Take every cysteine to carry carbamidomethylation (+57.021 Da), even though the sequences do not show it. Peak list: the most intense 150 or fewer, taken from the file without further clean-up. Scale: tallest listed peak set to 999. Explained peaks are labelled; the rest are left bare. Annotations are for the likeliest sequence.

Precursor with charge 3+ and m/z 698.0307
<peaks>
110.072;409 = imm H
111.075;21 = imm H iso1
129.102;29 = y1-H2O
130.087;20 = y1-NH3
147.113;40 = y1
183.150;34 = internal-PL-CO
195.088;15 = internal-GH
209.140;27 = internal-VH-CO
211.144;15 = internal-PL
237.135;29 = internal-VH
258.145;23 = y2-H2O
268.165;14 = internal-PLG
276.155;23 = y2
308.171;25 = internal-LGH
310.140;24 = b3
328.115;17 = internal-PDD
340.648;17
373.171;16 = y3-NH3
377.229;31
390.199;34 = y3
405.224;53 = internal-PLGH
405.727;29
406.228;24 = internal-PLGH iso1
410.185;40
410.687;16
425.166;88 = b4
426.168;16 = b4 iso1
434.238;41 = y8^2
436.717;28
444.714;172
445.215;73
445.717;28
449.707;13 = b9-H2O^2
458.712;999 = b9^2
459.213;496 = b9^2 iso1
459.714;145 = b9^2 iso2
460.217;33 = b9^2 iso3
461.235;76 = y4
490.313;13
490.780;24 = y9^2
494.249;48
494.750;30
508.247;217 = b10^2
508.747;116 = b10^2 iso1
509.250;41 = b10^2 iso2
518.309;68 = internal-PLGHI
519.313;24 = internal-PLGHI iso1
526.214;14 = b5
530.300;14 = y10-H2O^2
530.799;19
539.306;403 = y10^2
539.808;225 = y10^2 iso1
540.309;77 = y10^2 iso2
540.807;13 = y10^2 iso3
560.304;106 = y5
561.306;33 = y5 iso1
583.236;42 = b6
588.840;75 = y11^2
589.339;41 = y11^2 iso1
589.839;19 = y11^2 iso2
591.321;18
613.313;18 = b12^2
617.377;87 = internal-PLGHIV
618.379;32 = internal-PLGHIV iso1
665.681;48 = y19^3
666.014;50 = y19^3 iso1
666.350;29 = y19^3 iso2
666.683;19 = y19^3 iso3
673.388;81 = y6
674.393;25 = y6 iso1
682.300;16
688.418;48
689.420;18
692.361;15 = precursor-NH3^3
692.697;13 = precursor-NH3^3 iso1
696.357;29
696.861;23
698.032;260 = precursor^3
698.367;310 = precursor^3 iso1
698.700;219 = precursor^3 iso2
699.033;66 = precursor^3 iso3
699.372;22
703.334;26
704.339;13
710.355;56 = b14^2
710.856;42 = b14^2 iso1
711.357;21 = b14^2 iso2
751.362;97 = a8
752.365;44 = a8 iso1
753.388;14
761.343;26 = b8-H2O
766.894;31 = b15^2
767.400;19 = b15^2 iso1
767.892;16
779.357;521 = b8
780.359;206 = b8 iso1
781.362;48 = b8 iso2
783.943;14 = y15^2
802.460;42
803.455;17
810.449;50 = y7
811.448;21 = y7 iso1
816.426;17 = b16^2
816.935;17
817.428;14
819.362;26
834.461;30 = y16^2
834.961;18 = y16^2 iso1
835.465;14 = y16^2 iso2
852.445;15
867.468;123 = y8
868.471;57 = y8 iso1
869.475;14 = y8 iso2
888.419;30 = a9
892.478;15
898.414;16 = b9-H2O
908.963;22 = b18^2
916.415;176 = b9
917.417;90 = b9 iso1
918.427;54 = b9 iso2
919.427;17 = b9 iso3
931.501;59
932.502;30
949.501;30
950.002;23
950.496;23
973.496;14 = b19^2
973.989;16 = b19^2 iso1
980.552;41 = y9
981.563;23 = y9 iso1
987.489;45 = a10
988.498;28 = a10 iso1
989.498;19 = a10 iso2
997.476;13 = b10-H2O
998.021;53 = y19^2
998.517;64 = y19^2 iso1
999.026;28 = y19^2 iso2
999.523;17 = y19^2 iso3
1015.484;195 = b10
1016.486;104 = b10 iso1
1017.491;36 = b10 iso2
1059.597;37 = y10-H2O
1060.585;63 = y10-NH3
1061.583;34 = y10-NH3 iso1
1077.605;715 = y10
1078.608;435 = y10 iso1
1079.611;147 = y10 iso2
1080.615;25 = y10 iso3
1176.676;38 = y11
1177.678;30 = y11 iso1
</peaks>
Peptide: PPDDTGPVHVPLGHIVANEK
Reliability: 0.99
Mods: none
Formula: C93H146N26O29
Monoisotopic mass: 2091.0749 Da
Precursor mass error: -2.2 ppm
Cleavages seen: 17 of 19
Measured neutral mass: 2091.070 Da
Stretches of unproven order: P2-D3, P7-V8

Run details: This sample is of Homo sapiens origin. Peptides were fragmented with HCD.